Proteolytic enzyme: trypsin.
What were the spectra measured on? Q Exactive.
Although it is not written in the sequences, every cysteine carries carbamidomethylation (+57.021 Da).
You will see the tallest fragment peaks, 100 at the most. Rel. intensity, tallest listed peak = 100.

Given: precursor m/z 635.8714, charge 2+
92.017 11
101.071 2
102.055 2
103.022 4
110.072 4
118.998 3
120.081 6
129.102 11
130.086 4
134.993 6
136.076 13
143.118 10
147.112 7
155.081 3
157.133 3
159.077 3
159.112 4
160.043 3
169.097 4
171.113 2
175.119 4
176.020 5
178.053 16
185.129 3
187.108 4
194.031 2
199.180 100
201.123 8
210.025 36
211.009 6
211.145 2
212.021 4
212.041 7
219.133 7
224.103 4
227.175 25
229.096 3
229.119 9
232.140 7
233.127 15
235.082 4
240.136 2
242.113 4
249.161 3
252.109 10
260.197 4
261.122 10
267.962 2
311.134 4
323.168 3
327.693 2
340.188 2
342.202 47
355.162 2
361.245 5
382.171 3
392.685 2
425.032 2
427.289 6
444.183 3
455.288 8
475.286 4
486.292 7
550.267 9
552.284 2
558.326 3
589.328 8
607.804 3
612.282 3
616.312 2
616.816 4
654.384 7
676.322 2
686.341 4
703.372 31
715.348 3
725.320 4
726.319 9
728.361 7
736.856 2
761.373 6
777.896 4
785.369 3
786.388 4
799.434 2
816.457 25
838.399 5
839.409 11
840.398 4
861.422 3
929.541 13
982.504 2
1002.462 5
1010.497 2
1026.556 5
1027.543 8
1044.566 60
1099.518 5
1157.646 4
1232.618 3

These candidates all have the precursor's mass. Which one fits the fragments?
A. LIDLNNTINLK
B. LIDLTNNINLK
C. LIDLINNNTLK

C - LIDLINNNTLK.

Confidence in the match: very strong
Explained peaks: 147.112: y1, 260.197: y2, 361.245: y3, 475.286: y4, 589.328: y5, 703.372: y6, 816.457: y7, 929.541: y8, 1044.566: y9, 1157.646: y10, 227.175: b2, 342.202: b3, 455.288: b4, 129.102: y1-H2O, 130.086: y1-NH3, 686.341: y6-NH3, 799.434: y7-NH3, 1026.556: y9-H2O, 1027.543: y9-NH3, 199.180: a2, 427.289: a4, 201.123: internal ID-CO, 229.119: internal ID, 444.183: internal NNNT